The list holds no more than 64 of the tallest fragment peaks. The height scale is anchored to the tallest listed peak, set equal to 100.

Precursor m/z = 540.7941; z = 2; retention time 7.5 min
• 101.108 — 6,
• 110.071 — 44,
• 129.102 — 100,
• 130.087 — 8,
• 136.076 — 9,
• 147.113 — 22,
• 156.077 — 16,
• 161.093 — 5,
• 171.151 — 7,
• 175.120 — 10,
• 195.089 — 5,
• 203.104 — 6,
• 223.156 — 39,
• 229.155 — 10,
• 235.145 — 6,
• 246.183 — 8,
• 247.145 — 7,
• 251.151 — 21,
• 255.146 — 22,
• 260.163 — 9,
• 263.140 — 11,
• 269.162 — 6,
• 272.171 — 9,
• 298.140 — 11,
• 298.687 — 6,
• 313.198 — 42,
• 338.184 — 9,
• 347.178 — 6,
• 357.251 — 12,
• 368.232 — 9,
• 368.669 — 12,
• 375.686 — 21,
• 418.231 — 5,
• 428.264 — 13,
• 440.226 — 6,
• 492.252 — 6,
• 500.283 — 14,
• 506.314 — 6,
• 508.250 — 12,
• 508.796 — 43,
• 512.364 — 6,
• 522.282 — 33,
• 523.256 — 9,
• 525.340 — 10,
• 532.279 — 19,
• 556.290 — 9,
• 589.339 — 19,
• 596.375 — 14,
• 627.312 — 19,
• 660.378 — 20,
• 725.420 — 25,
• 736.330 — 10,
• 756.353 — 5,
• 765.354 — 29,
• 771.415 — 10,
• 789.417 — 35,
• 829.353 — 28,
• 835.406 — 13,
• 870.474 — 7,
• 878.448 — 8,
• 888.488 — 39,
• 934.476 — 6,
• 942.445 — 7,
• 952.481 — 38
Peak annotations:
147.113  y(1)
246.183  y(2)
589.339  y(5)
660.378  y(6)
789.417  y(7)
952.481  y(8)
492.252  b(4)
736.330  b(6)
368.669  b(6)++
835.406  b(7)
934.476  b(8)
129.102  y(1)-H2O
130.087  y(1)-NH3
229.155  y(2)-NH3
525.340  y(5)-CH4SO
596.375  y(6)-CH4SO
725.420  y(7)-CH4SO
771.415  y(7)-H2O
888.488  y(8)-CH4SO
870.474  b(8)-CH4SO
101.108  a(1)
508.796  precursor-CH4SO++
532.279  precursor-NH3++
298.140  internal-EAP
136.076  imm Y
Sequence: KYEAPM[Oxidation]VVK
Confidence: 0.99
Alternative assignments: nothing close
Mods: oxidation on M6
Elemental formula: C49H81N11O14S
Error: +4.7 ppm
Intensity explained: 48%
From protein: CO-methylating acetyl-CoA synthase corrinoid iron-sulfur protein large subunit (SAMN02745219_00979, A0A1M6DNA6)
Position in protein: 199-207
Measured neutral mass: 1079.574 Da
Order taken from the database: P5-M6

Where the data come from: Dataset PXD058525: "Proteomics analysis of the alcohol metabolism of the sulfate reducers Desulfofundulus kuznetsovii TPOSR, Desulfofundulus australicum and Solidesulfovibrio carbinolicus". Experimental condition: organism: Desulfofundulus kuznetsovii; strain: TPOSR; material: cells; genotype: wild type; treatment: electron donor: lactate (control); dose: 20 mM; time: mid-exponential phase; setting: 55 °C. Digested with trypsin. Measured on Orbitrap Exploris 480 (HCD).